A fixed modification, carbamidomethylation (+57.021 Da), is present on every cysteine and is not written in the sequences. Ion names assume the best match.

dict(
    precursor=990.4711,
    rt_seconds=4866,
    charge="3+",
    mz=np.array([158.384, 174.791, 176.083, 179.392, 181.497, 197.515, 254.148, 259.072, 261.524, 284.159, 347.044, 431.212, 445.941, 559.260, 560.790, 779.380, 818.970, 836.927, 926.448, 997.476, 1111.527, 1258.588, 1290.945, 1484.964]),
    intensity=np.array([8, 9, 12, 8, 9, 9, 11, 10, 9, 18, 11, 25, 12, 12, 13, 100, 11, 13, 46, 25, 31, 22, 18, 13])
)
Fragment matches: 779.380 = y6, 926.448 = y7, 997.476 = y8, 1111.527 = y9, 1258.588 = y10, 431.212 = b4, 284.159 = b3-H2O
Candidate peptides:
- TSLEIGPESEVSFATYFNAFPASYWR - low
Observed mass: 2968.391 Da

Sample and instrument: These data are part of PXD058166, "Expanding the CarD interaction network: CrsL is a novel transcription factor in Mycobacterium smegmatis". Organism of origin: Mycolicibacterium smegmatis. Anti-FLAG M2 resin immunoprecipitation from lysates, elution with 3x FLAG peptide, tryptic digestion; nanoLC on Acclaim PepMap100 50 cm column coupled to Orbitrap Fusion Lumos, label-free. The sample: material: cells; genotype: ApeB-FLAG; treatment: anhydrotetracycline induction; dose: 10 ng/mL anhydrotetracycline; time: stationary phase (24 h); medium: Middlebrook 7H9 with 0.2% glycerol and 0.05% Tween 80; extract: anti-FLAG immunoprecipitation eluate. The proteins were cleaved with trypsin. Fragmentation was carried out by HCD, with Orbitrap Fusion Lumos as the instrument.